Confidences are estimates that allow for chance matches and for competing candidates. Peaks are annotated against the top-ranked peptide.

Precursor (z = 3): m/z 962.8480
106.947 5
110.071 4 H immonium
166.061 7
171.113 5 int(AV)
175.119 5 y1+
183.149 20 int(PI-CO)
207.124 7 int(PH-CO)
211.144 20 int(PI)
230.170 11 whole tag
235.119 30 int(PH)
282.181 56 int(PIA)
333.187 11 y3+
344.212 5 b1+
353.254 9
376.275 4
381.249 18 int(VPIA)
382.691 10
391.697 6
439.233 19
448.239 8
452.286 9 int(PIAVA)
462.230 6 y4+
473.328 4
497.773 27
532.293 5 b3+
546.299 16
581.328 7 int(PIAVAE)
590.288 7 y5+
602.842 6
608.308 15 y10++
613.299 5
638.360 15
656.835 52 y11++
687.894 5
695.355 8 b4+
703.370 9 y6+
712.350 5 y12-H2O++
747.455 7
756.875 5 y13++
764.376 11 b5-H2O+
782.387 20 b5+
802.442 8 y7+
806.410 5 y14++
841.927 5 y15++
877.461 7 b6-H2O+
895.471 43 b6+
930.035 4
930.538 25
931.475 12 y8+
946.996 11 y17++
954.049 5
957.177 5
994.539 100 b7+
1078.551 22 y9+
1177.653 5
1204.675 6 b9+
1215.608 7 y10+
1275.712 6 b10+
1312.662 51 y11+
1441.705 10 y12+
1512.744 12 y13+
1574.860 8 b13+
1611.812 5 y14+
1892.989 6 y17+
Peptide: (tmt)-NTSYSIVPIAVAEPHFEVLQETGR
Match confidence: 0.99
Alternatives: none
Formula: C127[13C]4H205N32[15N]O40; Bond coverage: 20 of 23; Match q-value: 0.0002; Taxon: Oceanidesulfovibrio marinus; Neutral mass: 2885.522 Da; Residues whose order the peaks leave open: T2-S3, P8-I9, T22-G23

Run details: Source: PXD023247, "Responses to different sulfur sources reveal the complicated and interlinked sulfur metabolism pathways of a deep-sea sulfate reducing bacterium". Sample from Oceanidesulfovibrio marinus. Experimental condition: run type: fraction series; strain: CS1; material: cells. Peptides were generated by digestion with trypsin. The instrument in this experiment was Q Exactive Plus; ions were fragmented by HCD.